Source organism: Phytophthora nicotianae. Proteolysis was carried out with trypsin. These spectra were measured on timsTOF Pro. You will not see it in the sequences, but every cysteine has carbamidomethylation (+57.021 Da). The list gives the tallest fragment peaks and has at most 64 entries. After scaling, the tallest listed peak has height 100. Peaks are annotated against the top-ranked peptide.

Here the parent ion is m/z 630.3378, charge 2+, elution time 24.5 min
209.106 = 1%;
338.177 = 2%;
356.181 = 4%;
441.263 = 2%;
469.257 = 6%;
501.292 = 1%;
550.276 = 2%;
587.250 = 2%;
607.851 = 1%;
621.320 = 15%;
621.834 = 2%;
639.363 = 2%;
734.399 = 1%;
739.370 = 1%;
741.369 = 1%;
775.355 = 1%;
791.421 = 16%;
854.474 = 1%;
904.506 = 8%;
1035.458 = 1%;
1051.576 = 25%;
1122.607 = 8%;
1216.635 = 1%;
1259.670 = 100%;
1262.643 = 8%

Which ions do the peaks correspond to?
m/z 1259.670: prec
m/z 1051.576: y9
m/z 791.421: y7
m/z 621.320: y5
m/z 1122.607: y10
m/z 904.506: y8
m/z 469.257: b4
m/z 639.363: b6
m/z 621.834: prec-NH3^2
m/z 550.276: y4
m/z 441.263: a4
m/z 209.106: b2
m/z 734.399: y6

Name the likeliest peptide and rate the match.
HAFIGIAFNNR
Confidence: 0.99

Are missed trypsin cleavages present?
No missed sites.

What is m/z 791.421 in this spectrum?
m/z 791.421 corresponds to y7, i.e. the last 7 residues (GIAFNNR), charge 1+.